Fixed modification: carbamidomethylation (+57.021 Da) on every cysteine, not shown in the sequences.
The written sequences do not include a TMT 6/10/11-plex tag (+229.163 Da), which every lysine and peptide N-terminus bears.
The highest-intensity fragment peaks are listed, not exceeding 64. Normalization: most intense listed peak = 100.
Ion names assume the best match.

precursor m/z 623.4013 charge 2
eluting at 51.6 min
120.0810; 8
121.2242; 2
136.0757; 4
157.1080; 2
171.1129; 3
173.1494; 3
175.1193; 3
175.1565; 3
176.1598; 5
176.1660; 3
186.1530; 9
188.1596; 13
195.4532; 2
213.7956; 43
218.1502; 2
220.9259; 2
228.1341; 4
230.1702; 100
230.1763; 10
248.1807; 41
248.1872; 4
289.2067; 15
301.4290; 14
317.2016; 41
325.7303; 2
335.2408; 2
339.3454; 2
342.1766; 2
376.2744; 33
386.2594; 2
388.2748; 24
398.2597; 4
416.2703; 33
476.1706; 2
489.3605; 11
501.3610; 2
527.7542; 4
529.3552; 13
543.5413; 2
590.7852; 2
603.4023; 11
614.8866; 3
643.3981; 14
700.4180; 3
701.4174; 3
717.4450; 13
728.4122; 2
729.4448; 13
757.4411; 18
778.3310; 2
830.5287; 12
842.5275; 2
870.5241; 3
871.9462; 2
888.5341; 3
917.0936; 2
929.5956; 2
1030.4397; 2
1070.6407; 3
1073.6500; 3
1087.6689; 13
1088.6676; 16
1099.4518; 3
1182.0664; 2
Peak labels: 376.2744 [y1+ +K] | 489.3605 [y2+ +L] | 603.4023 [y3+ +N] | 717.4450 [y4+ +N] | 830.5287 [y5+ +L] | 929.5956 [y6+ +V] | 317.2016 [b1+ +S] | 416.2703 [b2+ +V] | 529.3552 [b3+ +L] | 643.3981 [b4+ +N] | 757.4411 [b5+ +N] | 870.5241 [b6+ +L] | 700.4180 [y4-NH3+] | 398.2597 [b2-H2O+] | 289.2067 [a1+] | 388.2748 [a2+] | 501.3610 [a3+] | 729.4448 [a5+] | 842.5275 [a6+] | 614.8866 [parent-NH3++] | 228.1341 [int. LN] | 342.1766 [int. LNN] | 230.1702 [intact tag]
First choice: SVLNNLK
Estimated confidence: weak
Runners-up: SVLNNIK - weak
Leucine and isoleucine cannot be told apart here.
Precursor neutral mass: 1244.788 Da

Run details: Sampled organism(s): Mus musculus. Recorded for this sample: run type: fraction series; material: hippocampus; time: 12 months of age; extract: RIPA-insoluble fraction (8 M urea, 2% SDS); tmt mix: wild type and N40K transgenic; fraction: 28. Peptides were generated by digestion with trypsin. Recorded with HCD fragmentation (instrument: Q Exactive HF).